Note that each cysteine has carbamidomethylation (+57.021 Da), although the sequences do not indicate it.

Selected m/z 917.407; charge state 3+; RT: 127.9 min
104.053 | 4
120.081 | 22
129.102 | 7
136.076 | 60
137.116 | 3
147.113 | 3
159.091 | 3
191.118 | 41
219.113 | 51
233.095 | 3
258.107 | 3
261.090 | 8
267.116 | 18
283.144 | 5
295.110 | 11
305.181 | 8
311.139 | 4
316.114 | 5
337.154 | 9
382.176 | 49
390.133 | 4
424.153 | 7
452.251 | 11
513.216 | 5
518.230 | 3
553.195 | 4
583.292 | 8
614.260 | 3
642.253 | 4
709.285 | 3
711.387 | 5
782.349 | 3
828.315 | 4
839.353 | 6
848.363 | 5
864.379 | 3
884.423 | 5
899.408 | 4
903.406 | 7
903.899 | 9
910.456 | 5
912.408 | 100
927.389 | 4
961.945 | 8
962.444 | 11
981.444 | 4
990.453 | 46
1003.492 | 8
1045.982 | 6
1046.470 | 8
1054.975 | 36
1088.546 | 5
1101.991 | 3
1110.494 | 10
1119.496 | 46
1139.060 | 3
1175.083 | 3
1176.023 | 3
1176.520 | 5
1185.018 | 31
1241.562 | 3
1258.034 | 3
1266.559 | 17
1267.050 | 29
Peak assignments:
147.113: y1+
305.181: y3+
452.251: y4+
583.292: y5+
711.387: y6+
1003.492: y8+
782.349: y12++
912.408: y14++
961.945: y15++
990.453: y16++
1054.975: y17++
1119.496: y18++
1185.018: y19++
1266.559: y20++
219.113: b2+
382.176: b3+
513.216: b4+
642.253: b5+
828.315: b7+
927.389: b8+
129.102: y1-H2O+
283.144: y5-H2O++
903.406: y14-H2O++
903.899: y14-NH3++
981.444: y16-H2O++
1046.470: y17-NH3++
1110.494: y18-H2O++
1258.034: y20-NH3++
191.118: a2+
614.260: a5+
233.095: internal ME-CO
261.090: internal ME
267.116: internal YM-CO
295.110: internal YM
311.139: internal FY
316.114: internal EEG
390.133: internal MEE
424.153: internal YME
553.195: internal YMEE
104.053: immonium M
120.081: immonium F
136.076: immonium Y
962.444: y15++ iso1
1267.050: y20++ iso1
Suggested sequence: AFYMEEGVPYCERDYEKMFGTK (prob. 99%)
Formula: C123H176N28O38S3
Theoretical neutral mass: 2749.1862 Da
Matched intensity: 90%
Source protein: PDZ and LIM domain protein 7 (PDLIM7, Q9NR12)
Protein positions: 378-399
Order not shown by the fragments: A1-F2, P9-Y10, C11-D14, Y15-E16, G20-T21

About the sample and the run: Derived from Homo sapiens. Recorded for this sample: material: prostate tissue, FFPE radical prostatectomy; extract: whole cell protein extract, FASP digest; method: super-SILAC spike-in, SAX fractionation, Q Exactive. The proteins were cleaved with trypsin. Tandem mass spectra were obtained by HCD.